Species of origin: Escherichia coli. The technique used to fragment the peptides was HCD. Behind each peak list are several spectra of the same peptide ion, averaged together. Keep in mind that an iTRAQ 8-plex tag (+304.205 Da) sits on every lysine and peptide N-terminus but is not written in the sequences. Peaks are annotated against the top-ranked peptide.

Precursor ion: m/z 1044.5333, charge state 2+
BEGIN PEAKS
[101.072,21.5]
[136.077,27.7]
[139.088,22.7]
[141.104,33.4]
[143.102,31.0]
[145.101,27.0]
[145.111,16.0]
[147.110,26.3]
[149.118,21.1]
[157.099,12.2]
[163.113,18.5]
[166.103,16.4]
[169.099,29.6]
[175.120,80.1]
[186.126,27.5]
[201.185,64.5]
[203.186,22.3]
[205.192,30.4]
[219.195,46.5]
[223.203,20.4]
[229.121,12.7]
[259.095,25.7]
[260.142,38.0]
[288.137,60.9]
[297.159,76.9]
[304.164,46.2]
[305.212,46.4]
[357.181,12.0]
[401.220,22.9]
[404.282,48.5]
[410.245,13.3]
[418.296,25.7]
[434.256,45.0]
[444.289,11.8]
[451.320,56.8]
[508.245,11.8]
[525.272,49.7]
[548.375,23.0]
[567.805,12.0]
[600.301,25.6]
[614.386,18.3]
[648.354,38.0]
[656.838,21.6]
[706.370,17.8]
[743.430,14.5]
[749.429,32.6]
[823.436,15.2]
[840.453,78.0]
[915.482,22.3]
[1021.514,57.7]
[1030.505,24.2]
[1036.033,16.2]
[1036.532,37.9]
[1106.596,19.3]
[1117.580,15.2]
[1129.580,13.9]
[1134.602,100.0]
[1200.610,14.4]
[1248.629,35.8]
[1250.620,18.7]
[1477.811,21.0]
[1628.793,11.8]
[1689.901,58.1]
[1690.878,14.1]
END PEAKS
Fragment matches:
| m/z | ion |
|---|---|
| 175.12 | y1 +R |
| 304.16 | y2 +E |
| 1117.58 | y9 |
| 1248.63 | y10 +M |
| 840.45 | b4 |
| 600.30 | b7(2+) +MPM |
| 656.84 | b8(2+) +L |
| 706.37 | b9(2+) +V |
| 823.44 | b4-NH3 |
| 1036.03 | prec-NH3(2+) |
| 136.08 | Y immonium |
| 305.21 | intact tag |
| 1036.53 | prec-NH3(2+)+i |
Shortlist:
#1 RYTDMPMLVMLEER (prob. 99%)
Modified residues: only the fixed ones | Monoisotopic mass: 2087.0520 Da | Intensity explained: 23% | Backbone bonds with an ion: 7 of 13 | Taxon: Escherichia coli